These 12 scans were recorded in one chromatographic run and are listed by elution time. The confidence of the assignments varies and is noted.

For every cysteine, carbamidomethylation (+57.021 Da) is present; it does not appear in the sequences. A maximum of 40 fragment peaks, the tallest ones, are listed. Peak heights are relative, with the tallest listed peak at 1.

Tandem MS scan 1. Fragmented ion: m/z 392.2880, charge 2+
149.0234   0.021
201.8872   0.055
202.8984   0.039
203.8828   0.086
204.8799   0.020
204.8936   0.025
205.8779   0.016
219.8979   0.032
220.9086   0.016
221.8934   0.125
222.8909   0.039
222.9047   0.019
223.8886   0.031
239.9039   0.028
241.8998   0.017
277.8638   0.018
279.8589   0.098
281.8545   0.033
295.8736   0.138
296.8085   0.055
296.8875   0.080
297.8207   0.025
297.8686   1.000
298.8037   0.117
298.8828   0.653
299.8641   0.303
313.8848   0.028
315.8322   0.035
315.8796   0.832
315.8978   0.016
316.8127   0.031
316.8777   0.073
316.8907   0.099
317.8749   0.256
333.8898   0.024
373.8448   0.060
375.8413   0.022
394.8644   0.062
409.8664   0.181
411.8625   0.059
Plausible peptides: no peptide assigned

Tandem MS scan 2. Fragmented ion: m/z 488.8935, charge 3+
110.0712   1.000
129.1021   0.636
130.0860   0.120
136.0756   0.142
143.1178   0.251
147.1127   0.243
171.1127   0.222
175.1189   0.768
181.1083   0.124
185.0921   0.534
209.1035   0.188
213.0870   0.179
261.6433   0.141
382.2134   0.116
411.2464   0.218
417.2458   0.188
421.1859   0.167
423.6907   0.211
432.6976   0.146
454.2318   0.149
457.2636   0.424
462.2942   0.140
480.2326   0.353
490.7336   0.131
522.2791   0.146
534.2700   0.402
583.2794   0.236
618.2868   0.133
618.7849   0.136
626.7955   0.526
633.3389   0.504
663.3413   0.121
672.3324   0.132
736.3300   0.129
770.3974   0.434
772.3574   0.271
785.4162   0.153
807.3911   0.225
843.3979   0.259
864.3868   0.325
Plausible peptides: unknown

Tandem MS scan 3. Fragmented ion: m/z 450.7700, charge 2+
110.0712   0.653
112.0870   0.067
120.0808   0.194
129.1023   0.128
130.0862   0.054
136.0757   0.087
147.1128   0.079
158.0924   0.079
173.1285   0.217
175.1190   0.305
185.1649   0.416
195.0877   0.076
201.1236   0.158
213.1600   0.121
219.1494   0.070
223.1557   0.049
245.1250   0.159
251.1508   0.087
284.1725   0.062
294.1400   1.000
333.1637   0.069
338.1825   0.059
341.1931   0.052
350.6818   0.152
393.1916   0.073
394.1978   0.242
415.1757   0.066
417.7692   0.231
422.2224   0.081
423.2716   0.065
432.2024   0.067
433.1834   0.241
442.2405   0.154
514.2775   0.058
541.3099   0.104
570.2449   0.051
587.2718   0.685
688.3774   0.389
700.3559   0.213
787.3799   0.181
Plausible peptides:
  LVFVTGHK	98%
Mass error: +2.8 ppm
Share of listed intensity explained: 33%
Backbone bonds with an ion: 6 of 7
Residues the ladder does not order: L1-V2
Matched peaks: immonium H at 110.0712, immonium F at 120.0808, y1-H2O at 129.1023, y1-NH3 at 130.0862, y1 at 147.1128, a2 at 185.1649, b2 at 213.1600, y2 at 284.1725, y3 at 341.1931, y4 at 442.2405, y5 at 541.3099, y6 at 688.3774

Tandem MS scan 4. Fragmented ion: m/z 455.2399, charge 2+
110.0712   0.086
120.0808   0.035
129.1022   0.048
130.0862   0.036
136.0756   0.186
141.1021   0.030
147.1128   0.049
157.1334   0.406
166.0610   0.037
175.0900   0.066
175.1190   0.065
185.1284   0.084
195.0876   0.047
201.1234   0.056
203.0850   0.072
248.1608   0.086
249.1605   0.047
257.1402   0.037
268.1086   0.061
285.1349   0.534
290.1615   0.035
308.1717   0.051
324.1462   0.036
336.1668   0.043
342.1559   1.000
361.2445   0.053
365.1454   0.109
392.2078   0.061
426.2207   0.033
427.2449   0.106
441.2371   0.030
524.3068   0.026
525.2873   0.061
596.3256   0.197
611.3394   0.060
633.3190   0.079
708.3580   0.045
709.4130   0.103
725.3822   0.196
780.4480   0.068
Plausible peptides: unknown

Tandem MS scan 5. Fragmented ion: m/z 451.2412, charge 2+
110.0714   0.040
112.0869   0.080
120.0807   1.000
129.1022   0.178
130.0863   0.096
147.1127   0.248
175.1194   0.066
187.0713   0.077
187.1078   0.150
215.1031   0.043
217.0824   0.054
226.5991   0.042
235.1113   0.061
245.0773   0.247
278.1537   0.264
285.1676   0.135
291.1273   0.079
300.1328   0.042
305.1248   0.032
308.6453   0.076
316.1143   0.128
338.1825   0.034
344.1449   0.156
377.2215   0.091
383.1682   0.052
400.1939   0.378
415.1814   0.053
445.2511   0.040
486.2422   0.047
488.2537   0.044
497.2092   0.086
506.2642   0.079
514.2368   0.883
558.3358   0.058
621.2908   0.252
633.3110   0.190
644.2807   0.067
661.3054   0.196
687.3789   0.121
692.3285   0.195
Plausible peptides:
  DVEINVGR	75%
  anything else	25%
Matched peaks: immonium R-NH3 at 112.0869, y1 at 175.1194, a2 at 187.1078, b2 at 215.1031, b3 at 344.1449, y4 at 445.2511, y5 at 558.3358, y6 at 687.3789
Probable second peptide in the scan: RQDNFADEVMK/3 at m/z 451.55, with y1 at 147.1127, y2 at 278.1537, b2 at 285.1676, y3 at 377.2215, b3 at 400.1939, y4 at 506.2642, b4 at 514.2368, y5 at 621.2908, b5 at 661.3054, y6 at 692.3285

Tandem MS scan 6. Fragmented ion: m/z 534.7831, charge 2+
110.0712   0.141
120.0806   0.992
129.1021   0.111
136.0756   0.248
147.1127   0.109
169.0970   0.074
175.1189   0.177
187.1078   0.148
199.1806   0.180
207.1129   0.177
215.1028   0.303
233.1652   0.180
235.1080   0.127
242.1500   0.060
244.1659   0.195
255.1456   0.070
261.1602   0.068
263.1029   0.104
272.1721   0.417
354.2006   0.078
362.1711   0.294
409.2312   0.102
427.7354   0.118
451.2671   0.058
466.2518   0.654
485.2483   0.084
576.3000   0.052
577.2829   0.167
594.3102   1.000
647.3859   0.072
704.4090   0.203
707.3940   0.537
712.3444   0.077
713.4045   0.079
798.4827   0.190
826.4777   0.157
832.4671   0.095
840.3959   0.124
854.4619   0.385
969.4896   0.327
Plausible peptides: unidentified

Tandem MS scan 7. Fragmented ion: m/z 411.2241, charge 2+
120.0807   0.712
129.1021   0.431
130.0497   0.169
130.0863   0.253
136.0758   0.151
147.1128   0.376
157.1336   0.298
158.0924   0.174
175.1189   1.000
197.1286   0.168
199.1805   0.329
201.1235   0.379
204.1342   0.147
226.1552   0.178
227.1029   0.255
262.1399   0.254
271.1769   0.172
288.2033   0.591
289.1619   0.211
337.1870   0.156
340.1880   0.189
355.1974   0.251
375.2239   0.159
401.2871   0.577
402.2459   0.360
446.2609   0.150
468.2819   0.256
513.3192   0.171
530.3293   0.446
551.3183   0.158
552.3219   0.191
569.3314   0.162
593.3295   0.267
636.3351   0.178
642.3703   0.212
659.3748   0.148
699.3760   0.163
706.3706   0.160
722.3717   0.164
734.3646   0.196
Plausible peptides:
  VEFALDK	95%
Mass error: +0.7 ppm
Share of listed intensity explained: 29%
Backbone bonds with an ion: 6 of 6
Residues the ladder does not order: none
Matched peaks: immonium F at 120.0807, y1-H2O at 129.1021, y1-NH3 at 130.0863, y1 at 147.1128, a2 at 201.1235, y2 at 262.1399, y3 at 375.2239, y4 at 446.2609, y5 at 593.3295, y6 at 722.3717
Probable second peptide in the scan: KPELTEELIR/3 at m/z 409.90, with y1 at 175.1189, b2 at 226.1552, y2 at 288.2033, b3 at 355.1974, y3 at 401.2871, b4 at 468.2819, y4 at 530.3293, b5 at 569.3314, y5 at 659.3748

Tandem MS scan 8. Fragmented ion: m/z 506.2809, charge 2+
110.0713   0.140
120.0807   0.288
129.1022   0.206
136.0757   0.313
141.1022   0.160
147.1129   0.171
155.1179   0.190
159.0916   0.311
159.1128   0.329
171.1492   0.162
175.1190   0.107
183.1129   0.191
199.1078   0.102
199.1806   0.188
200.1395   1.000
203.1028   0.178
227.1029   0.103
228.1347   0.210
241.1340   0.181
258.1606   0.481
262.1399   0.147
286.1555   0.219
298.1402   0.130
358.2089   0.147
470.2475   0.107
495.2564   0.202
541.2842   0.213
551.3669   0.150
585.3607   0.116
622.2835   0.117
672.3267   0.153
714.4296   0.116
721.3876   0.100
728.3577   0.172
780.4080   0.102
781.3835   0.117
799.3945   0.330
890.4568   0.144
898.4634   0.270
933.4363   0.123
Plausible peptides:
  ILSAVSM(+15.99)FK	40%
  anything else	60%
Matched peaks: immonium F at 120.0807, y1-H2O at 129.1022, y1 at 147.1129, a2 at 199.1806, y7-CH4SO at 721.3876, y8 at 898.4634

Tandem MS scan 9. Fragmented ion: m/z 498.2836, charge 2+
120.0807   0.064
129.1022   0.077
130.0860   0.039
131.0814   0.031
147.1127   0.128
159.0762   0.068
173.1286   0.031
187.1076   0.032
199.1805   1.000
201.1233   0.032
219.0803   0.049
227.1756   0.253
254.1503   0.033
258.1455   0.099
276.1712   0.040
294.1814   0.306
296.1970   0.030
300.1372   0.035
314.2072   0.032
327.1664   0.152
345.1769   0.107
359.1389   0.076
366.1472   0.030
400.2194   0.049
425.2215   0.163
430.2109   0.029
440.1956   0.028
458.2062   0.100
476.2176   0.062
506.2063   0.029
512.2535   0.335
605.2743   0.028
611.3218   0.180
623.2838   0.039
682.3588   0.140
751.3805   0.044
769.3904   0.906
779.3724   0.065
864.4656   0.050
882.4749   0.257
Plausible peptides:
  ILSAVSMFK	99%
Mass error: +0.5 ppm
Share of listed intensity explained: 86%
Backbone bonds with an ion: 8 of 8
Residues the ladder does not order: none
Matched peaks: immonium F at 120.0807, y1-H2O at 129.1022, y1-NH3 at 130.0860, SA-CO internal at 131.0814, y1 at 147.1127, SA internal at 159.0762, LS-CO internal at 173.1286, VS internal at 187.1076, a2 at 199.1805, LS internal at 201.1233, SM internal at 219.0803, b2 at 227.1756, SAV internal at 258.1455, y2-H2O at 276.1712, y2 at 294.1814, b3-H2O at 296.1970, b3 at 314.2072, SAVS internal at 345.1769, SMF internal at 366.1472, y3 at 425.2215, y4 at 512.2535, y5 at 611.3218, y6 at 682.3588, y7-H2O at 751.3805, y7 at 769.3904, y8-H2O at 864.4656, y8 at 882.4749

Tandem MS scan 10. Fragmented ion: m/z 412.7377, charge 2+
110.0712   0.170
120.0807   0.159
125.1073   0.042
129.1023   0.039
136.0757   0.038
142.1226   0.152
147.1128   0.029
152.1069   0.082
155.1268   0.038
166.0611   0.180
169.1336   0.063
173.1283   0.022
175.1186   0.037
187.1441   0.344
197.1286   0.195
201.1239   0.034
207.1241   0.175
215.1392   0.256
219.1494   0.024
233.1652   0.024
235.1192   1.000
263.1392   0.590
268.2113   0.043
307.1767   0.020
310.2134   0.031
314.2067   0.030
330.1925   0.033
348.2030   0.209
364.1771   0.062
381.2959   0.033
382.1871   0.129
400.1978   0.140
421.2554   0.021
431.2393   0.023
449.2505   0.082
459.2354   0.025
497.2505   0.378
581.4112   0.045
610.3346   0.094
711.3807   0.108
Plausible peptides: no confident match

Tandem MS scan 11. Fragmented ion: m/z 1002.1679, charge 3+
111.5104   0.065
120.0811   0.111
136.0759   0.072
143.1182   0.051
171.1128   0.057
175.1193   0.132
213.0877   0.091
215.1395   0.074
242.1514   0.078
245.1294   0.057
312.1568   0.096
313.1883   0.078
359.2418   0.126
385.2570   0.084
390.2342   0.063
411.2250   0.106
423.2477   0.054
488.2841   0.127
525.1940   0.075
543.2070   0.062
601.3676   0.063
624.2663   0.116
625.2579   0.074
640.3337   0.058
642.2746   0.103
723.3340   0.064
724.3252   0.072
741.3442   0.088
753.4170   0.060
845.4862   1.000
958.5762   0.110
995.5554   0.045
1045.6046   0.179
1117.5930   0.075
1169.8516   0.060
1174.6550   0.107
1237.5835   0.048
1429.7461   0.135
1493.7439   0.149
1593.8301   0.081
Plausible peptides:
  ESNPDVVITEIGGTVGDM(+15.99)ESLPFLEAIR	90%
Mass error: +2.4 ppm
Share of listed intensity explained: 76%
Backbone bonds with an ion: 12 of 27
Residues the ladder does not order: E1-D5, I8-V15, G16-M18, P22-F23, A26-I27
Matched peaks: immonium F at 120.0811, IG-CO internal at 143.1182, IG internal at 171.1128, y1 at 175.1193, PD internal at 213.0877, IT internal at 215.1395, PF internal at 245.1294, PDV internal at 312.1568, y3 at 359.2418, PDVV internal at 411.2250, y7^2 at 423.2477, y4 at 488.2841, b5-H2O at 525.1940, b5 at 543.2070, y5 at 601.3676, b6-H2O at 624.2663, b6 at 642.2746, b7-H2O at 723.3340, b7-NH3 at 724.3252, b7 at 741.3442, y7 at 845.4862, y8 at 958.5762, y9 at 1045.6046, y10 at 1174.6550, b12-NH3 at 1237.5835, y13 at 1493.7439

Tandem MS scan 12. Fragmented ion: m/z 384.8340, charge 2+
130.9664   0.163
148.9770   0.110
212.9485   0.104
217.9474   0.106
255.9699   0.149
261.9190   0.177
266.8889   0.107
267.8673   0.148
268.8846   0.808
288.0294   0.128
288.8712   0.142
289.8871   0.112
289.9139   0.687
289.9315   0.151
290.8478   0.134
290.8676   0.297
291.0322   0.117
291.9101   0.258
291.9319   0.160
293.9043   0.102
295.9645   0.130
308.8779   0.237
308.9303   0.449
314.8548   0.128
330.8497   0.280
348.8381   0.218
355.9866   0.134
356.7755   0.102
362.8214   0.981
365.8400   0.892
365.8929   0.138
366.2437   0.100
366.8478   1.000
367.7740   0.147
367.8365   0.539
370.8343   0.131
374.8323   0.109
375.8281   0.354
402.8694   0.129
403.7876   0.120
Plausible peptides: none found

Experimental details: The sample was obtained from Dehalobacter restrictus. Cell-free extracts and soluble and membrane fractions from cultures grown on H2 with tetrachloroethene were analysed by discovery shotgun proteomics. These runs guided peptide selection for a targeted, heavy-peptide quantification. Cleavage enzyme: trypsin. Peptides were fragmented with HCD and the spectra were recorded on Orbitrap Exploris 480.